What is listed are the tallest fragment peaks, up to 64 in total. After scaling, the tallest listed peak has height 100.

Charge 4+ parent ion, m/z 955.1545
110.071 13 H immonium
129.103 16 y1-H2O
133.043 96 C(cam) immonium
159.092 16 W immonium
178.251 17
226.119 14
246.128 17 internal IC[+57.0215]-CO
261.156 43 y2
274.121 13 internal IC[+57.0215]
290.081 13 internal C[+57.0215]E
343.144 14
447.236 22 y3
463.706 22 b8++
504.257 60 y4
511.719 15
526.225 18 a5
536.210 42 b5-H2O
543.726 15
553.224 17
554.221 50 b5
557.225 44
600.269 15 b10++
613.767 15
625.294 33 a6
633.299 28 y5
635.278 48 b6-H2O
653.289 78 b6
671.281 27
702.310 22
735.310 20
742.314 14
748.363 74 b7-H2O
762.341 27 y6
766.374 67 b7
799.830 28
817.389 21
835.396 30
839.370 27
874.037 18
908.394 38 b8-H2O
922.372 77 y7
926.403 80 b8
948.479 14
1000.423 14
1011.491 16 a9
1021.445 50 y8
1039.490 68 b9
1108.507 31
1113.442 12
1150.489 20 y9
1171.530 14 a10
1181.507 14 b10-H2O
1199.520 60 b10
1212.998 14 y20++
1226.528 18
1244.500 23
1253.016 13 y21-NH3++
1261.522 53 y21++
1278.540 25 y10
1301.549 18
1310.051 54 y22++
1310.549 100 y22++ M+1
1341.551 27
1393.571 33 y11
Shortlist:
1. ETEGHVIC[+57.0215]LC[+57.0215]PPGYTGEHC[+57.0215]NIDQEVC[+57.0215]EEGWNK [0.99]
Calculated mass: 3816.5913 Da | Share of listed intensity explained: 75% | Precursor neutral mass: 3816.589 Da | Order not fixed by the main ion series: E1-H5, G13-I21, N31-K32

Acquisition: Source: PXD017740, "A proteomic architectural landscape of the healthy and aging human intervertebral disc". Origin (species): Homo sapiens. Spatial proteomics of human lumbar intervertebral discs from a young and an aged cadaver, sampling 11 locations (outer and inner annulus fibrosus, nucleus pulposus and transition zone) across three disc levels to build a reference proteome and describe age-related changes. Experimental condition: material: intervertebral disc; extract: 4M guanidine hydrochloride extract, tryptic peptides; fraction: high pH reversed-phase fraction 2. Enzyme: trypsin. MS2 spectra: HCD, acquired on Orbitrap Fusion Lumos.